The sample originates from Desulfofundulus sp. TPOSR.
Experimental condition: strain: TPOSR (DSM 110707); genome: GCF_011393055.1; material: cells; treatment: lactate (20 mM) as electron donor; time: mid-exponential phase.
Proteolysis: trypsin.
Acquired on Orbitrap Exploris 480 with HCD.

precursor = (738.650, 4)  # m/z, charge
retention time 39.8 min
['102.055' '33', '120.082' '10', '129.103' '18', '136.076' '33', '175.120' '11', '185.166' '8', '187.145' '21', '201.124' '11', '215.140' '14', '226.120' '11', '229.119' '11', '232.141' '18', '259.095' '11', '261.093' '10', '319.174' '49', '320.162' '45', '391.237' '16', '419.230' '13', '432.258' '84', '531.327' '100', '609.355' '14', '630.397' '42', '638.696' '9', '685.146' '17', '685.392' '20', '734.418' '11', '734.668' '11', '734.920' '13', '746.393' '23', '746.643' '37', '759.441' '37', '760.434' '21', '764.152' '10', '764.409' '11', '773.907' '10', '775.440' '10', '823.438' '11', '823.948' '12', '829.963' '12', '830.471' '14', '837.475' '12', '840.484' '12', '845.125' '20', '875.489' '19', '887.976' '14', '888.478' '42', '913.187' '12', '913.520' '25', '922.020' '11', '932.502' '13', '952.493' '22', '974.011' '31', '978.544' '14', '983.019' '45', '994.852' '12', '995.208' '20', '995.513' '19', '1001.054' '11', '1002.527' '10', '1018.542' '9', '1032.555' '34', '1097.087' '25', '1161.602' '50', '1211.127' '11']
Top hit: VGYVPQKATSFDVRFPATVEEVVLSGR (near certain)
Modifications: none | Calculated monoisotopic mass: 2950.5553 Da | Cleavages seen: 13 of 26 | Precursor neutral mass: 2950.571 Da | Order not shown by the fragments: V1-Y3, P5-D12, V13-A17
Interpreted peaks:
mz,ion
102.055,immonium E
120.082,immonium F
129.103,a_2
136.076,immonium Y
175.120,y_1
201.124,int(TV)
226.120,int(PQ)
229.119,int(VE)
232.141,y_2
259.095,int(EE)
319.174,y_3
320.162,b_3
391.237,a_4
419.230,b_4
432.258,y_4
531.327,y_5
630.397,y_6
759.441,y_7
829.963,y_15(2+)
830.471,y_15(2+)+i
845.125,y_23(3+)
887.976,b_16-H2O(2+)
888.478,y_8
932.502,b_17(2+)
974.011,b_18-H2O(2+)
983.019,b_18(2+)
1032.555,b_19(2+)
1161.602,b_21(2+)
1211.127,b_22(2+)